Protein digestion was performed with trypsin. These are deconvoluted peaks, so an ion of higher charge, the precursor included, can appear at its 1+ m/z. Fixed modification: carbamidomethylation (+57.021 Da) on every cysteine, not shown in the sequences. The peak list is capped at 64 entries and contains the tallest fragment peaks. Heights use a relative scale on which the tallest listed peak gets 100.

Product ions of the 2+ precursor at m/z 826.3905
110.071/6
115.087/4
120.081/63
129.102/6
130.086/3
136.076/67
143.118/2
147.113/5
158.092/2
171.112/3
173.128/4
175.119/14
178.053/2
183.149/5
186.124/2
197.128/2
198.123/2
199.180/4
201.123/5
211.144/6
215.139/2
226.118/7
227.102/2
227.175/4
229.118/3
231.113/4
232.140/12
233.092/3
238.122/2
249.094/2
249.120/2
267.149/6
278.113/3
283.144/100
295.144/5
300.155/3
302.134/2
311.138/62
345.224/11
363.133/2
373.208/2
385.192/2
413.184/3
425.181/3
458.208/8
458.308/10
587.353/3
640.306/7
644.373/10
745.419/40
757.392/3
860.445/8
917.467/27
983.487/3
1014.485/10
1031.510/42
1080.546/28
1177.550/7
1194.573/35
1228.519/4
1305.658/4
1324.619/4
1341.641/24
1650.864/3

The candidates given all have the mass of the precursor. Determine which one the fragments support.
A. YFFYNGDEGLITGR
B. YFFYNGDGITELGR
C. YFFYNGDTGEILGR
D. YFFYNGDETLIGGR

Answer: C
Matched ions (b and y): 11 for A, 12 for B, 14 for C and 11 for D.

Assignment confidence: 99%
Peak assignments:
a2	283.144
imm. Y	136.076
imm. F	120.081
b2	311.138
y10	1031.510
y7	745.419
y11	1194.573
y9	917.467
y12	1341.641
y1	175.119
y2	232.140
y3	345.224
y4	458.308
y6	644.373
y10-NH3	1014.485
y8	860.445
b3	458.208
y11-NH3	1177.550
int FF-CO	267.149
int FF	295.144
int IL	227.175
int IL-CO	199.180
y12-NH3	1324.619
int YN	278.113
int FYN	425.181
int LG	171.112
y5	587.353
int GEI	300.155
y1-NH3	158.092
int LG-CO	143.118